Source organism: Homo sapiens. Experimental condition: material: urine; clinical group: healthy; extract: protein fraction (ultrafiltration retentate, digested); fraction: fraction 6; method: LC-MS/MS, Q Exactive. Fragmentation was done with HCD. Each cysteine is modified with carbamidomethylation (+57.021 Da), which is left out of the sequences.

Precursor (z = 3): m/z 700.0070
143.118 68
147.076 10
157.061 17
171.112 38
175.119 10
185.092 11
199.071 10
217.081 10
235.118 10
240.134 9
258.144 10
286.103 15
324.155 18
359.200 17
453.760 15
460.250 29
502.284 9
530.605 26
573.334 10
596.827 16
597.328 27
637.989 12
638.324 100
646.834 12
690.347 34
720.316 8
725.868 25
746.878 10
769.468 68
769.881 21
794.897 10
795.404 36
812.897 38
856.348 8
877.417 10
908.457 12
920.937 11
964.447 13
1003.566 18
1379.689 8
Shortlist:
  GLSSESSASSDSPHPVITPSR - 99%
Calculated monoisotopic mass: 2096.9974 Da
Source protein: Mucin-20 (MUC20, Q8N307)
Position in protein: 171-191
Protein's organism: Homo sapiens
Assignments: 143.118 is a2; 171.112 is b2; 175.119 is y1; 185.092 is internal SP; 199.071 is internal SE-H2O; 217.081 is internal SE; 235.118 is internal PH; 240.134 is b3-H2O; 258.144 is b3; 359.200 is y3; 453.760 is y8²⁺; 460.250 is y4; 502.284 is y9²⁺; 573.334 is y5; 638.324 is y12-NH3²⁺; 646.834 is y12²⁺; 690.347 is y13²⁺; 725.868 is y14²⁺; 812.897 is y16²⁺; 877.417 is y17²⁺; 920.937 is y18²⁺; 964.447 is y19²⁺; 1003.566 is y9; 1379.689 is y13